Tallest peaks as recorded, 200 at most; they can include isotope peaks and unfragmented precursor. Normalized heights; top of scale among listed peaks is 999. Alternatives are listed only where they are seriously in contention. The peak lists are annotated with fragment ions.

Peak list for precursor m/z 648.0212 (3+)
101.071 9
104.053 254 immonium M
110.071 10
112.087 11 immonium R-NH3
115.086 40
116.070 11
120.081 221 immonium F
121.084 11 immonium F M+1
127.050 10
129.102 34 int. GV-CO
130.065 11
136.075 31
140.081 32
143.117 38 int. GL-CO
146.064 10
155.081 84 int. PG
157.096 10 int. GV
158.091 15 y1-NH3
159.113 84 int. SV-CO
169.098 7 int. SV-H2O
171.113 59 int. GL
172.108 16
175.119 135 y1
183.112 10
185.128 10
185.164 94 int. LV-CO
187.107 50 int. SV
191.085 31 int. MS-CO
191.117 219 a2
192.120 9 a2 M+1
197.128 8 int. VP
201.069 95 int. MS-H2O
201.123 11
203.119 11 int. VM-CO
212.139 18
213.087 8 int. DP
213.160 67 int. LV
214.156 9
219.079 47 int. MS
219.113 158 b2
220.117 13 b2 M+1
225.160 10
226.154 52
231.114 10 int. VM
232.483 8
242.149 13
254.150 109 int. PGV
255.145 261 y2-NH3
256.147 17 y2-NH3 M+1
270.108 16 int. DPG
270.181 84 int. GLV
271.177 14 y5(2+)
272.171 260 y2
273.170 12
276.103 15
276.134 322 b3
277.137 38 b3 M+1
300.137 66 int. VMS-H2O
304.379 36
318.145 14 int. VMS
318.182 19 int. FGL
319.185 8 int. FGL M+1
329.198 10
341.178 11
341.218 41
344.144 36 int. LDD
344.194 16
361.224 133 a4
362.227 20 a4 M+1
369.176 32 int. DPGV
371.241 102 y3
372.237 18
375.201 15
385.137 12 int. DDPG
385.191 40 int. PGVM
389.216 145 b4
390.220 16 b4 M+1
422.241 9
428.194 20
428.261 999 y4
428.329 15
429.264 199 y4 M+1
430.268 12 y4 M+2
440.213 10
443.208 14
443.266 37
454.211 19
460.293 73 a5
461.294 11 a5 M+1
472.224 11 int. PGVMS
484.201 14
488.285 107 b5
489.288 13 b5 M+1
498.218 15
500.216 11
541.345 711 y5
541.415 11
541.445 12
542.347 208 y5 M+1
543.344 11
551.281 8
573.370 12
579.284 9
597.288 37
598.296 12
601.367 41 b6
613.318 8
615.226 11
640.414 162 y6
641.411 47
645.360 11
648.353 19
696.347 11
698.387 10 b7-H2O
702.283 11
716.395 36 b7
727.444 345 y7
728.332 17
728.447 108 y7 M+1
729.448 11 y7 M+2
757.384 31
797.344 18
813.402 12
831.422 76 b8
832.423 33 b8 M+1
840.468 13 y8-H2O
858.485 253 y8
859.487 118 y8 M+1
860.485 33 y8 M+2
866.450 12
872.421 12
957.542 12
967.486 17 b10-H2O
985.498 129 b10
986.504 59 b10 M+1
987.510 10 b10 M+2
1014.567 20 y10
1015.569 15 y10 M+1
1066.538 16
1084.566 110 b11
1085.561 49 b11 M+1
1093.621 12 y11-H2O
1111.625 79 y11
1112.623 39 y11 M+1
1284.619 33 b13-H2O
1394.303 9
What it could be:
* AFGLVLDDPGVMSVLGVPR: high
Modifications: none | Chemical formula: C88H144N22O25S | Precursor error: +1.2 ppm | Bonds covered: 17 of 18 | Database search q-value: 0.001

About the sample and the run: Derived from Prorocentrum donghaiense. The sample: material: cells (field phytoplankton); setting: coastal sea, dinoflagellate bloom area; extract: tryptic peptides, high-pH reversed-phase fraction. Proteolysis: trypsin. Acquisition: HCD on Q Exactive HF.